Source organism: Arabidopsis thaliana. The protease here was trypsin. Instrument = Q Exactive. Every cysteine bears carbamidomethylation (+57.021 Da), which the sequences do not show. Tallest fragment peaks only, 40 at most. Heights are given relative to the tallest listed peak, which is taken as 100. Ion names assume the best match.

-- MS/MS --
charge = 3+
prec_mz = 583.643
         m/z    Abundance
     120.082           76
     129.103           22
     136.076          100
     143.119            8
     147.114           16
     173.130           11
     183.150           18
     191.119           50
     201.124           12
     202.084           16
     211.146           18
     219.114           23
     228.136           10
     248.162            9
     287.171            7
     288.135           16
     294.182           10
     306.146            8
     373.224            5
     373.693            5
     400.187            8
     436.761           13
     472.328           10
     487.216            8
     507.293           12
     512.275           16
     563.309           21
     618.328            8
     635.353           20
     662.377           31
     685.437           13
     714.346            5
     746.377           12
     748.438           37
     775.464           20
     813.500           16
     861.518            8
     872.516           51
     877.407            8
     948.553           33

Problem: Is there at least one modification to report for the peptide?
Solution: None.

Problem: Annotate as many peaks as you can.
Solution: y1+ 147.114 | y2+ 248.162 | y5+ 563.309 | y6+ 662.377 | y7+ 775.464 | y8+ 872.516 | y8++ 436.761 | b3+ 202.084 | b6+ 487.216 | b8+ 714.346 | b9+ 877.407 | y1-H2O+ 129.103 | int(GGL) 228.136 | int(GDLN) 400.187 | int(PLVSD) 512.275 | imm(Y) 136.076

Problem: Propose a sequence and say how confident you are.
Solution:
1) SGGLGDLNYPLVSDITK (high, 98%)

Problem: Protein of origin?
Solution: 2-Cys peroxiredoxin BAS1-like, chloroplastic (At5g06290, Q9C5R8), residues 168 to 184 (not unique: other genes encoding it, 4).

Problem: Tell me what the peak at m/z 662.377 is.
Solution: The peak at m/z 662.377 belongs to y6+, i.e. the last 6 residues (VSDITK), charge 1+.

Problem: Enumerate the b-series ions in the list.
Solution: b3, b6, b8 and b9.

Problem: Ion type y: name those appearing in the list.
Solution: y1, y2, y5, y6, y7 and y8.